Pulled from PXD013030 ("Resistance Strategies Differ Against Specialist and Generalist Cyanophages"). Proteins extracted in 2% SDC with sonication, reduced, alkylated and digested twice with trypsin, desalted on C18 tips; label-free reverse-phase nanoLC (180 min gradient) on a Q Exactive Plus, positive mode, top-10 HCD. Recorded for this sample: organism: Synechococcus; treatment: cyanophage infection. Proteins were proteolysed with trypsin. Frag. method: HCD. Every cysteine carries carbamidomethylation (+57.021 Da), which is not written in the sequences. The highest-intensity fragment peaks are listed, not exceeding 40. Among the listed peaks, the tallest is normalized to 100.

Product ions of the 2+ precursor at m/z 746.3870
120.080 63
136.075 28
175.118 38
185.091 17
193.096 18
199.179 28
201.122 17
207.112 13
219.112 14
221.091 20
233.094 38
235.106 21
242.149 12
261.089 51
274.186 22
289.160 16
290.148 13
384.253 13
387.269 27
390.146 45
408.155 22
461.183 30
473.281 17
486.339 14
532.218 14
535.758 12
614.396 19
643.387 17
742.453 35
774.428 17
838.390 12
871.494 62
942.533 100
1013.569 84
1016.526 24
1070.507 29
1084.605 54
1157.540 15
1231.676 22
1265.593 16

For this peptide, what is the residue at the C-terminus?
Arginine [R].

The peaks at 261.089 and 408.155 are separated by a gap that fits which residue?
The distance between the peaks is 147.066, which fits the residue mass of phenylalanine (F), 147.068.

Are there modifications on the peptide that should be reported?
No modifications to list.

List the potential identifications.
EMFAAAEQQVLVR, secure

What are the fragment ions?
| m/z | ion |
|---|---|
| 175.118 | y1 |
| 274.186 | y2 |
| 387.269 | y3 |
| 486.339 | y4 |
| 614.396 | y5 |
| 742.453 | y6 |
| 871.494 | y7 |
| 942.533 | y8 |
| 1013.569 | y9 |
| 1084.605 | y10 |
| 1231.676 | y11 |
| 261.089 | b2 |
| 408.155 | b3 |
| 390.146 | b3-H2O |
| 461.183 | b4-H2O |
| 532.218 | b5-H2O |
| 233.094 | a2 |
| 219.112 | int FA |
| 290.148 | int FAA |
| 120.080 | immonium F |

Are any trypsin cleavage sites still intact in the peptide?
No site was missed.

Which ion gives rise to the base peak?
m/z 942.533 represents y8, namely the last 8 residues (AEQQVLVR), charge 1+.

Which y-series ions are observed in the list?
y1, y2, y3, y4, y5, y6, y7, y8, y9, y10 and y11.

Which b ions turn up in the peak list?
b2 and b3.